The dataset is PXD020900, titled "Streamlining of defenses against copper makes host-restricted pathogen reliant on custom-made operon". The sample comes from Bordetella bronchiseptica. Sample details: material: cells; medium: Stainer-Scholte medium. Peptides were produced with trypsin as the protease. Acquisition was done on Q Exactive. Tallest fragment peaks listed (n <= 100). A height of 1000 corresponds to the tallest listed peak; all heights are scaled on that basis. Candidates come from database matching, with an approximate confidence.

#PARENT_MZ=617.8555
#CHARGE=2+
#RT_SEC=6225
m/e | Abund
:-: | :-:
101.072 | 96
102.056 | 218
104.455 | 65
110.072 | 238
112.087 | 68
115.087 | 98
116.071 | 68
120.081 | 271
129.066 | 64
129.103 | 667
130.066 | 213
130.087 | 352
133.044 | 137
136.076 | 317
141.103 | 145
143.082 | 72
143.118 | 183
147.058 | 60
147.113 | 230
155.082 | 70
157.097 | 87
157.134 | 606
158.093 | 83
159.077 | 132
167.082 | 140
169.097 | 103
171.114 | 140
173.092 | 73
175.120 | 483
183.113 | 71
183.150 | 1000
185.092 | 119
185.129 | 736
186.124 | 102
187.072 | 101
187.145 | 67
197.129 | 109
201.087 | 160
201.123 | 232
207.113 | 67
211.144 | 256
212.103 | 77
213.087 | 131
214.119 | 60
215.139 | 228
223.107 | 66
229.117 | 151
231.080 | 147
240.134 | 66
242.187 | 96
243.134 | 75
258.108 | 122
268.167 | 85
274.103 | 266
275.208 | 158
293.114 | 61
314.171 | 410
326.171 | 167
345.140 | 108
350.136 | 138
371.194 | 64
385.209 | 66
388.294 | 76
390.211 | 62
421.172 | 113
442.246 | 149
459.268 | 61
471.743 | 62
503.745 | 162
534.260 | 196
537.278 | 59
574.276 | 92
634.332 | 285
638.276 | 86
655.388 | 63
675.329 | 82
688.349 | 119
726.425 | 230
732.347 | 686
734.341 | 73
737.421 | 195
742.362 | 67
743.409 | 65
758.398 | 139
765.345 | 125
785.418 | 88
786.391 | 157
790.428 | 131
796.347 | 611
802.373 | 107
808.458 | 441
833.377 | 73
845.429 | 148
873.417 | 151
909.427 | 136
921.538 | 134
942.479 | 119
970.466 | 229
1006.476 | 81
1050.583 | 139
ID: LAEIAGEYLKK
Confidence in the match: 99%
Mods: none
Calculated monoisotopic mass: 1233.6969 Da
Cleavages seen: 7 of 10
Protein: Single-stranded DNA-binding protein (ssb, P66847)
Protein positions: 62-72
Neutral mass: 1233.696 Da
Residues whose order the peaks leave open: L1-A2, G6-Y8
Matched peaks:
* 185.129 = b2
* 129.103 = y1-18
* 157.134 = a2
* 808.458 = y7
* 314.171 = b3
* 130.087 = y1-17
* 136.076 = immonium Y
* 147.113 = y1
* 102.056 = immonium E
* 737.421 = y6
* 275.208 = y2
* 1050.583 = y9
* 350.136 = internal GEY
* 921.538 = y8
* 258.108 = internal AGE
* 421.172 = internal AGEY
* 388.294 = y3
* 385.209 = internal AEIA
* 371.194 = internal EIAG
Looks chimeric with: IDPIGTC[Carbamidomethyl]VGM[Oxidation]R (2+, m/z 617.80): y1 175.120, b2 229.117, b3 326.171, y5 638.276, y7 796.347, y8 909.427